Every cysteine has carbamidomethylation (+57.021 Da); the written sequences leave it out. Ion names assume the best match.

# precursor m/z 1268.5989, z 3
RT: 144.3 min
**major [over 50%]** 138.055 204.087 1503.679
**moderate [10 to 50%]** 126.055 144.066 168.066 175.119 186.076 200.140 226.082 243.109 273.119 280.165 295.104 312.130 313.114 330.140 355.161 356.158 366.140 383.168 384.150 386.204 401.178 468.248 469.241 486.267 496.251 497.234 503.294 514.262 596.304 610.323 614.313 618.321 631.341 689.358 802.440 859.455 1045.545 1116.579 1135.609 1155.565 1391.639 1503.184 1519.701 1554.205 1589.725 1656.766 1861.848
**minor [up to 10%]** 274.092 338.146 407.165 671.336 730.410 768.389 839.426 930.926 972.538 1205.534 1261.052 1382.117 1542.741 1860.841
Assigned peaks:
  175.119 y1+
  503.294 y4+
  618.321 y5+
  689.358 y6+
  802.440 y7+
  1045.545 y9+
  1116.579 y10+
  1391.639 y12+
  1519.701 y13+
  1656.766 y14+
  1860.841 y16+
  930.926 y16++
  1205.534 y21++
  1503.184 y26++
  243.109 b2+
  330.140 b3+
  401.178 b4+
  514.262 b5+
  486.267 y4-NH3+
  1261.052 y22-NH3++
  226.082 b2-NH3+
  312.130 b3-H2O+
  313.114 b3-NH3+
  383.168 b4-H2O+
  384.150 b4-NH3+
  496.251 b5-H2O+
  497.234 b5-NH3+
  610.323 b6-NH3+
  273.119 internal NSA
  355.161 internal PEQ
  386.204 internal NSAI
  468.248 internal PEQL
  596.304 internal PEQLQ
  1503.679 y26++ M+1
  1861.848 y16+ M+1
Leading candidate: QNSAIIATPEQLQAAYEDGFHQCDAGWLADQTVR - 0.99
Modified residues: only the fixed ones; Chemical formula: C164H247N47O56S; Calculated mass: 3802.7646 Da; Cleavages seen: 17 of 33; From protein: Aggrecan core protein (ACAN, P16112); Taxon: Homo sapiens; Cleavage: one end was not made by the enzyme; Order taken from the database: Q1-N2, I6-T8, P9-Q13, A14-D18, G19-F20, C23-D24, G26-W27, Q31-V33

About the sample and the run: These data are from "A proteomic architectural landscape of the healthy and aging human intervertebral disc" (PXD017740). The specimen is from Homo sapiens. Spatial proteomics of human lumbar intervertebral discs from a young and an aged cadaver, sampling 11 locations (outer and inner annulus fibrosus, nucleus pulposus and transition zone) across three disc levels to build a reference proteome and describe age-related changes. Experimental condition: material: intervertebral disc; extract: 4M guanidine hydrochloride extract, tryptic peptides; fraction: high pH reversed-phase fraction 2. Proteolysis: trypsin. Which instrument and fragmentation? Orbitrap Fusion Lumos and HCD.